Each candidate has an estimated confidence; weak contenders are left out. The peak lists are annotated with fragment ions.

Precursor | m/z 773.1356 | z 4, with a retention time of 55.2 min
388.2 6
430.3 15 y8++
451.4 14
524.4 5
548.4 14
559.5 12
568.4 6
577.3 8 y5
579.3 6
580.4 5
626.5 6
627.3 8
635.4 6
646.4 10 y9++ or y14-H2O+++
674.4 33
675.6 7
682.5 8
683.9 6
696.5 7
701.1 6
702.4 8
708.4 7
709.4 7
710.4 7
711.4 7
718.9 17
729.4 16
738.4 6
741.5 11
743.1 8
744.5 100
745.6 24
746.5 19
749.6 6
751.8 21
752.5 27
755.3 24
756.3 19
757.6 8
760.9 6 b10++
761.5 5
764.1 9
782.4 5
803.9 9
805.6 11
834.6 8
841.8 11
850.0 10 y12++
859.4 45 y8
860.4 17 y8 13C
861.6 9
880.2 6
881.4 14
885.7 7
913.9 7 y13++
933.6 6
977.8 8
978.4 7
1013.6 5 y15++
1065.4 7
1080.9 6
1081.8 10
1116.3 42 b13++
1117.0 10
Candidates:
1. (tmtpro)-WIEETTAQQEM(ox)MK(tmtpro)PGQAEDSR [fair]
2. (tmtpro)-WIEETTAQQEMM(ox)K(tmtpro)PGQAEDSR [speculative]
The doubt is over which residue is modified.
Protein match: Microtubule-actin cross-linking factor 1, isoforms 1/2/3/4/5 (MACF1, Q9UPN3)
Residues: 1290-1310
Protein's organism: Homo sapiens
Measured neutral mass: 3088.513 Da

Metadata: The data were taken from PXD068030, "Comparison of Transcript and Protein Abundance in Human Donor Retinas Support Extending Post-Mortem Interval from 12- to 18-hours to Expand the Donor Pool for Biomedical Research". Organism of origin: Homo sapiens. The sample: material: retina (macular punch inferior to fovea); mixed in multiplex: post-mortem interval 12 h and 18 h, 7 donors; fraction: high pH fraction 22% acetonitrile. Digestion of the proteins employed trypsin. Acquired on Orbitrap Eclipse with CID. Fragment masses are of low resolution, good to about 0.5 m/z.